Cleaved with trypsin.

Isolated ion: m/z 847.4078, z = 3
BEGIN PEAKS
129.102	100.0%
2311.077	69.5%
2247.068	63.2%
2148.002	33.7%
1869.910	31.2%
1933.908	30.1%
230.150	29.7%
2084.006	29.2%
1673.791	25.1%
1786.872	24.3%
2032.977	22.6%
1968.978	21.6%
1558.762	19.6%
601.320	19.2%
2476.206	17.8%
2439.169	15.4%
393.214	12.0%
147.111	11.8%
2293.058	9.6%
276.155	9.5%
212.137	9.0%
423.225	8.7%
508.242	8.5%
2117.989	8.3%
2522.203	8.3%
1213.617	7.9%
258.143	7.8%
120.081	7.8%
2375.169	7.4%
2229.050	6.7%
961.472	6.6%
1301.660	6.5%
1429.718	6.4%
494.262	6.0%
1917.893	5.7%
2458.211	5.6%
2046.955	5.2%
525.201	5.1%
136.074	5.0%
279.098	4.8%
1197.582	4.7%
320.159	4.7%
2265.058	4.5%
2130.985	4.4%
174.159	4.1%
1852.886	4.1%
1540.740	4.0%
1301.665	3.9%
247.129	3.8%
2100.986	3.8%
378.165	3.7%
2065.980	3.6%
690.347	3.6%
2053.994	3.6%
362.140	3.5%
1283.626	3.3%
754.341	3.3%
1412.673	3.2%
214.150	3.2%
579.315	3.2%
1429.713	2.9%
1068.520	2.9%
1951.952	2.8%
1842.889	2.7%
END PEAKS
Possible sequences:
* TKYDVM[+15.9949]IDEQSPRPNQQAFEK [very strong]
Mods: oxidation on M6
Formula: C109H170N30O38S
Monoisotopic mass: 2539.2013 Da
Mass error: +0.1 ppm
Share of listed intensity explained: 84%
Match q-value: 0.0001
Marked peaks: 147.111 -> y1+, 276.155 -> y2+, 423.225 -> y3+, 494.262 -> y4+, 961.472 -> y8+, 1301.660 -> y11+, 1429.718 -> y12+, 1558.762 -> y13+, 1673.791 -> y14+, 1786.872 -> y15+, 1933.908 -> y16+, 2032.977 -> y17+, 2148.002 -> y18+, 2311.077 -> y19+, 2439.169 -> y20+, 230.150 -> b2+, 393.214 -> b3+, 508.242 -> b4+, 754.341 -> b6+, 2046.955 -> b17+, 2117.989 -> b18+, 2265.058 -> b19+, 129.102 -> y1-H2O+, 258.143 -> y2-H2O+, 1540.740 -> y13-H2O+, 1869.910 -> y16-CH4SO+, 1968.978 -> y17-CH4SO+, 2084.006 -> y18-CH4SO+, 2130.985 -> y18-NH3+, 2293.058 -> y19-H2O+, 2375.169 -> y20-CH4SO+, 212.137 -> b2-H2O+, 690.347 -> b6-CH4SO+, 2053.994 -> b18-CH4SO+, 2247.068 -> b19-H2O+, 279.098 -> int YD, 362.140 -> int DVM[+15.9949], 378.165 -> int YDV, 525.201 -> int YDVM[+15.9949], 120.081 -> Imm-F, 136.074 -> Imm-Y